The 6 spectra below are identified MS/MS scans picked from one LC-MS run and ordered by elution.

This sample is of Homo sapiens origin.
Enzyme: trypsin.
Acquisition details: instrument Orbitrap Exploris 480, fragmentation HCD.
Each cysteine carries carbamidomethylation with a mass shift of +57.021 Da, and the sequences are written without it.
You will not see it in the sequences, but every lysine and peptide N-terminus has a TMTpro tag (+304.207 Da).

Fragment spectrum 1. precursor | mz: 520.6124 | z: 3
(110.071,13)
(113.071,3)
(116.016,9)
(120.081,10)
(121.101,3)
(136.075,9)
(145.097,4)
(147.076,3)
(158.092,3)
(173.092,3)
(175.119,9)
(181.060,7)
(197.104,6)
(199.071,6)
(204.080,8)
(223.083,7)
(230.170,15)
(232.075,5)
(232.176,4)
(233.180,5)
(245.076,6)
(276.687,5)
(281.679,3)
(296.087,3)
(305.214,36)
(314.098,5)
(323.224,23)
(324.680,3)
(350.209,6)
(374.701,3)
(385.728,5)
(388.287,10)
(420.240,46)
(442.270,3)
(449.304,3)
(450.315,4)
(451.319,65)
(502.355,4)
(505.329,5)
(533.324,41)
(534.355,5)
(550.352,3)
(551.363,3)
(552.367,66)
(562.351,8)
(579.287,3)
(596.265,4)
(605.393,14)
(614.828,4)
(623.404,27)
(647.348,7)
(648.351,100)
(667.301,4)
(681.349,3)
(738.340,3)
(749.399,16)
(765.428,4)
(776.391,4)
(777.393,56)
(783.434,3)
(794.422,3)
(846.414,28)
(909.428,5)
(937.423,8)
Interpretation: DLDECATK (confidence 99%)
Chemical formula: C53[13C]14H112N12[15N]4O23S | Calculated monoisotopic mass: 1558.8158 Da | Precursor error: -0.3 ppm | Share of listed intensity explained: 67% | Neutral mass: 1558.815 Da
Annotated peaks:
(110.071,13) [unknown]
(113.071,3) [unknown]
(116.016,9) [unknown]
(120.081,10) [unknown]
(121.101,3) [unknown]
(136.075,9) [unknown]
(145.097,4) [internal-AT-CO]
(147.076,3) [unknown]
(158.092,3) [unknown]
(173.092,3) [internal-AT]
(175.119,9) [unknown]
(181.060,7) [unknown]
(197.104,6) [unknown]
(199.071,6) [unknown]
(204.080,8) [internal-CA-CO]
(223.083,7) [unknown]
(230.170,15) [unknown]
(232.075,5) [internal-CA]
(232.176,4) [unknown]
(233.180,5) [unknown]
(245.076,6) [internal-DE]
(276.687,5) [y2²⁺]
(281.679,3) [unknown]
(296.087,3) [unknown]
(305.214,36) [tag ion]
(314.098,5) [unknown]
(323.224,23) [unknown]
(324.680,3) [unknown]
(350.209,6) [unknown]
(374.701,3) [unknown]
(385.728,5) [unknown]
(388.287,10) [unknown]
(420.240,46) [b1]
(442.270,3) [unknown]
(449.304,3) [unknown]
(450.315,4) [unknown]
(451.319,65) [y1]
(502.355,4) [unknown]
(505.329,5) [a2]
(533.324,41) [b2]
(534.355,5) [y2-H2O]
(550.352,3) [unknown]
(551.363,3) [unknown]
(552.367,66) [y2]
(562.351,8) [unknown]
(579.287,3) [unknown]
(596.265,4) [unknown]
(605.393,14) [y3-H2O]
(614.828,4) [unknown]
(623.404,27) [y3]
(647.348,7) [unknown]
(648.351,100) [b3]
(667.301,4) [unknown]
(681.349,3) [unknown]
(738.340,3) [unknown]
(749.399,16) [a4]
(765.428,4) [y4-H2O]
(776.391,4) [unknown]
(777.393,56) [b4]
(783.434,3) [y4]
(794.422,3) [unknown]
(846.414,28) [unknown]
(909.428,5) [a5]
(937.423,8) [b5]

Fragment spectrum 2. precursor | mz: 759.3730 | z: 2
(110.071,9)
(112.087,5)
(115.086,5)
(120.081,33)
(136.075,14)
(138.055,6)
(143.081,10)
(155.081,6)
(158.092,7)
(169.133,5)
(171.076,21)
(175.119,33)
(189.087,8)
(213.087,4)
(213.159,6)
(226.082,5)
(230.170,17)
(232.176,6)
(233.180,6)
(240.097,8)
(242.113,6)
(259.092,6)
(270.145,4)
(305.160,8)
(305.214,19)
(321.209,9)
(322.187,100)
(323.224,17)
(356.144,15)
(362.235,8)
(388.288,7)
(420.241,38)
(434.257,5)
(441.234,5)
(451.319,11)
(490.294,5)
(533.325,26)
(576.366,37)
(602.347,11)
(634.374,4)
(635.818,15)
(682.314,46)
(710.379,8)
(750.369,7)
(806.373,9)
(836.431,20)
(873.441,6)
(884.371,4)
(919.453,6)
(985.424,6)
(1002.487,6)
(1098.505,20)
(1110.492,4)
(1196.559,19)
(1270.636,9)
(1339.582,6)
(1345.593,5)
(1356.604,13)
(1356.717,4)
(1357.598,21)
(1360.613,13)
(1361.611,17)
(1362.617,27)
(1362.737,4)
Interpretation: DITSDTSGDFR (confidence 99%)
Chemical formula: C57[13C]7H101N15[15N]2O25 | Calculated monoisotopic mass: 1516.7330 Da | Precursor error: -1.0 ppm | Share of listed intensity explained: 50% | Neutral mass: 1516.731 Da
Annotated peaks:
(110.071,9) [unknown]
(112.087,5) [imm. R-NH3]
(115.086,5) [unknown]
(120.081,33) [imm. F]
(136.075,14) [unknown]
(138.055,6) [unknown]
(143.081,10) [unknown]
(155.081,6) [unknown]
(158.092,7) [y1-NH3]
(169.133,5) [unknown]
(171.076,21) [internal-TS-H2O]
(175.119,33) [y1]
(189.087,8) [internal-TS]
(213.087,4) [unknown]
(213.159,6) [unknown]
(226.082,5) [unknown]
(230.170,17) [unknown]
(232.176,6) [unknown]
(233.180,6) [unknown]
(240.097,8) [unknown]
(242.113,6) [unknown]
(259.092,6) [unknown]
(270.145,4) [unknown]
(305.160,8) [y2-NH3]
(305.214,19) [tag ion]
(321.209,9) [unknown]
(322.187,100) [y2]
(323.224,17) [unknown]
(356.144,15) [unknown]
(362.235,8) [unknown]
(388.288,7) [unknown]
(420.241,38) [b1]
(434.257,5) [unknown]
(441.234,5) [unknown]
(451.319,11) [unknown]
(490.294,5) [unknown]
(533.325,26) [b2]
(576.366,37) [unknown]
(602.347,11) [unknown]
(634.374,4) [b3]
(635.818,15) [unknown]
(682.314,46) [y6]
(710.379,8) [unknown]
(750.369,7) [prec-H2O²⁺]
(806.373,9) [unknown]
(836.431,20) [b5]
(873.441,6) [unknown]
(884.371,4) [y8]
(919.453,6) [unknown]
(985.424,6) [y9]
(1002.487,6) [unknown]
(1098.505,20) [y10]
(1110.492,4) [unknown]
(1196.559,19) [b9]
(1270.636,9) [unknown]
(1339.582,6) [unknown]
(1345.593,5) [unknown]
(1356.604,13) [unknown]
(1356.717,4) [unknown]
(1357.598,21) [unknown]
(1360.613,13) [unknown]
(1361.611,17) [unknown]
(1362.617,27) [unknown]
(1362.737,4) [unknown]

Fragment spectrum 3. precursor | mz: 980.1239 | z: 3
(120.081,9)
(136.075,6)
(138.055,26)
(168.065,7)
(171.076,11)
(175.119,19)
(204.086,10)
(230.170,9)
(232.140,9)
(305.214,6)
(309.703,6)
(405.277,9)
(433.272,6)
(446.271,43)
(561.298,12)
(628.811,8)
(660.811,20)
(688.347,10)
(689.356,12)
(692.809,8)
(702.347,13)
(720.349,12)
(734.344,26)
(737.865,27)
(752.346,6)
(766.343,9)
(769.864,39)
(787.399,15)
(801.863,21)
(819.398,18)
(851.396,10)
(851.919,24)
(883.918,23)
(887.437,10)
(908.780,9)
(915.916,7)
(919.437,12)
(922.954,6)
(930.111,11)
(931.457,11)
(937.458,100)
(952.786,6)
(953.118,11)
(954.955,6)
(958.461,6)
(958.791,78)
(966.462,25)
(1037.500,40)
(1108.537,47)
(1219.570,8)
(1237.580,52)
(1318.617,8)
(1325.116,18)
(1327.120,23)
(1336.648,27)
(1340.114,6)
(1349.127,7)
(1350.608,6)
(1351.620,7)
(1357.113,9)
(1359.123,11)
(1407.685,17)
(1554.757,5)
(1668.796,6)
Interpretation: QM[+15.9949]REM[+15.9949]EENFAVEAANYQDTIGR (confidence 99%)
Chemical formula: C116[13C]7H193N33[15N]2O44S2 | Calculated monoisotopic mass: 2937.3558 Da | Precursor error: -2.0 ppm | Share of listed intensity explained: 45% | Neutral mass: 2937.350 Da
Annotated peaks:
(120.081,9) [imm. F]
(136.075,6) [imm. Y]
(138.055,26) [unknown]
(168.065,7) [unknown]
(171.076,11) [unknown]
(175.119,19) [y1]
(204.086,10) [unknown]
(230.170,9) [unknown]
(232.140,9) [y2]
(305.214,6) [tag ion]
(309.703,6) [unknown]
(405.277,9) [a1]
(433.272,6) [b1]
(446.271,43) [y4]
(561.298,12) [y5]
(628.811,8) [unknown]
(660.811,20) [unknown]
(688.347,10) [unknown]
(689.356,12) [y6]
(692.809,8) [b8²⁺]
(702.347,13) [unknown]
(720.349,12) [unknown]
(734.344,26) [unknown]
(737.865,27) [unknown]
(752.346,6) [unknown]
(766.343,9) [b9²⁺]
(769.864,39) [unknown]
(787.399,15) [unknown]
(801.863,21) [b10²⁺]
(819.398,18) [unknown]
(851.396,10) [b11²⁺]
(851.919,24) [unknown]
(883.918,23) [unknown]
(887.437,10) [unknown]
(908.780,9) [unknown]
(915.916,7) [b12²⁺]
(919.437,12) [unknown]
(922.954,6) [unknown]
(930.111,11) [unknown]
(931.457,11) [unknown]
(937.458,100) [unknown]
(952.786,6) [unknown]
(953.118,11) [unknown]
(954.955,6) [unknown]
(958.461,6) [unknown]
(958.791,78) [prec-CH4SO³⁺]
(966.462,25) [y8]
(1037.500,40) [y9]
(1108.537,47) [y10]
(1219.570,8) [y11-H2O]
(1237.580,52) [y11]
(1318.617,8) [unknown]
(1325.116,18) [unknown]
(1327.120,23) [unknown]
(1336.648,27) [y12]
(1340.114,6) [unknown]
(1349.127,7) [unknown]
(1350.608,6) [unknown]
(1351.620,7) [unknown]
(1357.113,9) [unknown]
(1359.123,11) [unknown]
(1407.685,17) [y13]
(1554.757,5) [y14]
(1668.796,6) [y15]

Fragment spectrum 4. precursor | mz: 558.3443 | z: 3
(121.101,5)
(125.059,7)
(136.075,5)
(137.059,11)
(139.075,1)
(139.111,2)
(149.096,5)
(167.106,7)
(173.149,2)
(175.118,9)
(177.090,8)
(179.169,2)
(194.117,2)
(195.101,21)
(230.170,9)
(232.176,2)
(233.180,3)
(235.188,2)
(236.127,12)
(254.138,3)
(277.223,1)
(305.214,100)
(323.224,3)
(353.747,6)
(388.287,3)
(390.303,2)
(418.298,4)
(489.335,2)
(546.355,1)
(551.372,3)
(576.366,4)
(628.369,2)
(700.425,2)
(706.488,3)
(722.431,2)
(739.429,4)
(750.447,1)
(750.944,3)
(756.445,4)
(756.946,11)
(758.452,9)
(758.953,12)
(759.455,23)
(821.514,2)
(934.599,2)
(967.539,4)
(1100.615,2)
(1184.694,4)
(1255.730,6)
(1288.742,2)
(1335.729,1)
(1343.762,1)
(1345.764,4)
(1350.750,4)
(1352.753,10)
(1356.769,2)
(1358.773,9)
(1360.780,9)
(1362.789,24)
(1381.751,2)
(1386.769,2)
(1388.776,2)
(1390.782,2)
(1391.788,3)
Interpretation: LASYLDKVR (confidence 90%)
Chemical formula: C64[13C]14H131N15[15N]4O20 | Calculated monoisotopic mass: 1672.0169 Da | Precursor error: -3.5 ppm | Share of listed intensity explained: 38% | Neutral mass: 1672.011 Da
Annotated peaks:
(121.101,5) [unknown]
(125.059,7) [unknown]
(136.075,5) [imm. Y]
(137.059,11) [unknown]
(139.075,1) [unknown]
(139.111,2) [unknown]
(149.096,5) [unknown]
(167.106,7) [unknown]
(173.149,2) [unknown]
(175.118,9) [y1]
(177.090,8) [unknown]
(179.169,2) [unknown]
(194.117,2) [unknown]
(195.101,21) [unknown]
(230.170,9) [unknown]
(232.176,2) [unknown]
(233.180,3) [unknown]
(235.188,2) [unknown]
(236.127,12) [unknown]
(254.138,3) [unknown]
(277.223,1) [unknown]
(305.214,100) [tag ion]
(323.224,3) [unknown]
(353.747,6) [y3²⁺]
(388.287,3) [unknown]
(390.303,2) [a1]
(418.298,4) [b1]
(489.335,2) [b2]
(546.355,1) [unknown]
(551.372,3) [unknown]
(576.366,4) [b3]
(628.369,2) [y8²⁺]
(700.425,2) [b7²⁺]
(706.488,3) [y3]
(722.431,2) [unknown]
(739.429,4) [b4]
(750.447,1) [unknown]
(750.944,3) [unknown]
(756.445,4) [unknown]
(756.946,11) [unknown]
(758.452,9) [unknown]
(758.953,12) [unknown]
(759.455,23) [unknown]
(821.514,2) [y4]
(934.599,2) [y5]
(967.539,4) [b6]
(1100.615,2) [unknown]
(1184.694,4) [y7]
(1255.730,6) [y8]
(1288.742,2) [unknown]
(1335.729,1) [unknown]
(1343.762,1) [unknown]
(1345.764,4) [unknown]
(1350.750,4) [unknown]
(1352.753,10) [unknown]
(1356.769,2) [unknown]
(1358.773,9) [unknown]
(1360.780,9) [unknown]
(1362.789,24) [unknown]
(1381.751,2) [unknown]
(1386.769,2) [unknown]
(1388.776,2) [unknown]
(1390.782,2) [unknown]
(1391.788,3) [unknown]

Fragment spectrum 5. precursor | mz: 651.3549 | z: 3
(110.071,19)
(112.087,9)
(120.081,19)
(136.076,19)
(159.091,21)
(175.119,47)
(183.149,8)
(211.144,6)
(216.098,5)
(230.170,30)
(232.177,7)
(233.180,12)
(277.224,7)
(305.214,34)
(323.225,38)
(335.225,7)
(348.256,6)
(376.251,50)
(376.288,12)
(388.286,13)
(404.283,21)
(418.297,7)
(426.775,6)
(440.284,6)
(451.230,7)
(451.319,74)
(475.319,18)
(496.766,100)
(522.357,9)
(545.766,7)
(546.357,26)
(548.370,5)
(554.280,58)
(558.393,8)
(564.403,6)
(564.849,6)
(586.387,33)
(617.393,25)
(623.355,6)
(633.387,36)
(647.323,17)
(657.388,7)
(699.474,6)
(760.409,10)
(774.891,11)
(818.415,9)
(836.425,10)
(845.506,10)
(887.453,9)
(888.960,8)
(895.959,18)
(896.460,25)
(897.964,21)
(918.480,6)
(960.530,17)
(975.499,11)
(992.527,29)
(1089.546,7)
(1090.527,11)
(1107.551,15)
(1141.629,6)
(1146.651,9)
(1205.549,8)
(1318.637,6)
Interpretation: VAAALDDGSALGRFER (confidence 99%)
Chemical formula: C78[13C]7H139N23[15N]2O27 | Calculated monoisotopic mass: 1951.0448 Da | Precursor error: -1.0 ppm | Share of listed intensity explained: 49% | Neutral mass: 1951.043 Da
Annotated peaks:
(110.071,19) [unknown]
(112.087,9) [imm. R-NH3]
(120.081,19) [imm. F]
(136.076,19) [unknown]
(159.091,21) [unknown]
(175.119,47) [y1]
(183.149,8) [unknown]
(211.144,6) [unknown]
(216.098,5) [internal-GSA]
(230.170,30) [unknown]
(232.177,7) [unknown]
(233.180,12) [unknown]
(277.224,7) [unknown]
(305.214,34) [tag ion]
(323.225,38) [unknown]
(335.225,7) [unknown]
(348.256,6) [unknown]
(376.251,50) [unknown]
(376.288,12) [a1]
(388.286,13) [unknown]
(404.283,21) [b1]
(418.297,7) [unknown]
(426.775,6) [unknown]
(440.284,6) [unknown]
(451.230,7) [y3]
(451.319,74) [unknown]
(475.319,18) [b2]
(496.766,100) [y9²⁺]
(522.357,9) [unknown]
(545.766,7) [y10-NH3²⁺]
(546.357,26) [b3]
(548.370,5) [unknown]
(554.280,58) [y10²⁺]
(558.393,8) [unknown]
(564.403,6) [unknown]
(564.849,6) [unknown]
(586.387,33) [unknown]
(617.393,25) [b4]
(623.355,6) [unknown]
(633.387,36) [unknown]
(647.323,17) [y5-NH3]
(657.388,7) [unknown]
(699.474,6) [unknown]
(760.409,10) [y6-NH3]
(774.891,11) [y15²⁺]
(818.415,9) [unknown]
(836.425,10) [unknown]
(845.506,10) [b6]
(887.453,9) [unknown]
(888.960,8) [unknown]
(895.959,18) [unknown]
(896.460,25) [unknown]
(897.964,21) [unknown]
(918.480,6) [y8-NH3]
(960.530,17) [b7]
(975.499,11) [y9-NH3]
(992.527,29) [y9]
(1089.546,7) [y10-H2O]
(1090.527,11) [y10-NH3]
(1107.551,15) [y10]
(1141.629,6) [unknown]
(1146.651,9) [unknown]
(1205.549,8) [y11-NH3]
(1318.637,6) [y12-NH3]

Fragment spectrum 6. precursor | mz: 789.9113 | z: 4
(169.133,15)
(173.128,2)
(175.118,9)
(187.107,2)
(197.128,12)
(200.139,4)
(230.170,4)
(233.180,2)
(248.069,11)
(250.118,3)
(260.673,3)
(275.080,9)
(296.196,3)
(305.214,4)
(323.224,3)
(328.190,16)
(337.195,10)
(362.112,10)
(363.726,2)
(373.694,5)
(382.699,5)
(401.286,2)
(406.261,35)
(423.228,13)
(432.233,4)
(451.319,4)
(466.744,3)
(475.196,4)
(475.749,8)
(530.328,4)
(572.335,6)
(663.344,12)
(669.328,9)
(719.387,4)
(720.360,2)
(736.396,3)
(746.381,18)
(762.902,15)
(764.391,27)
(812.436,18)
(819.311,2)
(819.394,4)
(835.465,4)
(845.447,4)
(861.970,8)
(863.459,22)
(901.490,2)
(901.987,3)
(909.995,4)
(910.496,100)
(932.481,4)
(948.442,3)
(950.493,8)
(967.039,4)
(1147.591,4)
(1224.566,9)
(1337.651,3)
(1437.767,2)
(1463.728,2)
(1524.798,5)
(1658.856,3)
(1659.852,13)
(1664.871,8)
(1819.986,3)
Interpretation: TPCTVSCNIPVVSGKECEEIIR (confidence 99%)
Chemical formula: C121[13C]14H228N32[15N]4O43S3 | Calculated monoisotopic mass: 3155.6274 Da | Precursor error: -3.6 ppm | Share of listed intensity explained: 75% | Neutral mass: 3155.616 Da
Annotated peaks:
(169.133,15) [internal-PV-CO]
(173.128,2) [unknown]
(175.118,9) [y1]
(187.107,2) [internal-VS]
(197.128,12) [internal-PV]
(200.139,4) [unknown]
(230.170,4) [unknown]
(233.180,2) [unknown]
(248.069,11) [internal-SC]
(250.118,3) [unknown]
(260.673,3) [unknown]
(275.080,9) [internal-CN]
(296.196,3) [internal-PVV]
(305.214,4) [tag ion]
(323.224,3) [unknown]
(328.190,16) [unknown]
(337.195,10) [unknown]
(362.112,10) [internal-SCN]
(363.726,2) [unknown]
(373.694,5) [unknown]
(382.699,5) [unknown]
(401.286,2) [y3]
(406.261,35) [b1]
(423.228,13) [unknown]
(432.233,4) [unknown]
(451.319,4) [unknown]
(466.744,3) [unknown]
(475.196,4) [internal-SCNI]
(475.749,8) [unknown]
(530.328,4) [y4]
(572.335,6) [unknown]
(663.344,12) [b3]
(669.328,9) [unknown]
(719.387,4) [y9²⁺]
(720.360,2) [unknown]
(736.396,3) [a4]
(746.381,18) [b4-H2O]
(762.902,15) [y10²⁺]
(764.391,27) [b4]
(812.436,18) [y11²⁺]
(819.311,2) [unknown]
(819.394,4) [y6]
(835.465,4) [a5]
(845.447,4) [b5-H2O]
(861.970,8) [y12²⁺]
(863.459,22) [b5]
(901.490,2) [y13-H2O²⁺]
(901.987,3) [y13-NH3²⁺]
(909.995,4) [unknown]
(910.496,100) [y13²⁺]
(932.481,4) [b6-H2O]
(948.442,3) [y7]
(950.493,8) [b6]
(967.039,4) [y14²⁺]
(1147.591,4) [y17²⁺]
(1224.566,9) [b8]
(1337.651,3) [b9]
(1437.767,2) [y9]
(1463.728,2) [unknown]
(1524.798,5) [y10]
(1658.856,3) [unknown]
(1659.852,13) [unknown]
(1664.871,8) [unknown]
(1819.986,3) [y13]